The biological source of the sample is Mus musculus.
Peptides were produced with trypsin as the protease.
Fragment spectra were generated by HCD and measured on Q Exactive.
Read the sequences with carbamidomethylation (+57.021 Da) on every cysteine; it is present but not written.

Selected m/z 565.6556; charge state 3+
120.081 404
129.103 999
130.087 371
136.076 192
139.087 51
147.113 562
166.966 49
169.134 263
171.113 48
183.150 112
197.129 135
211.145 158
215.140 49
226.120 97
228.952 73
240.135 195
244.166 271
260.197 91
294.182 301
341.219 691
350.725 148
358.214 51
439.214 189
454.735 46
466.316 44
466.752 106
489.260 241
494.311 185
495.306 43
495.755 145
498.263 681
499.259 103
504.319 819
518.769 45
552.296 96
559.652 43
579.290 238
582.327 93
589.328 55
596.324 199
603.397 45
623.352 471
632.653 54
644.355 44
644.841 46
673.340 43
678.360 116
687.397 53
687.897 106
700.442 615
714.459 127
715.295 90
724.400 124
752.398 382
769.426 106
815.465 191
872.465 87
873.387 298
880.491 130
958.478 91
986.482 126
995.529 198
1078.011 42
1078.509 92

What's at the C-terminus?
That is lysine (K).

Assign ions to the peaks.
y1 +K	147.11
y2 +F	294.18
y4 +PL	504.32
y6 +PV	700.44
y6++	350.73
y7 +D	815.47
b4	494.31
b5 +E	623.35
b6 +E	752.40
b7 +K	880.49
b8++ +D	498.26
b10++ +PV	596.32
y1-H2O	129.10
y1-NH3	130.09
b8-H2O++	489.26
a4	466.32
a6	724.40
p-H2O+++	559.65
int PV-CO	169.13
int PL-CO	183.15
int PV	197.13
int PL	211.15
int PLF	358.21
immonium F	120.08

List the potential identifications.
[-17.0265]-QRLLEEKDPVPLFK
Reliability: confident

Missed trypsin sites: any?
2 altogether: after R2 and K7.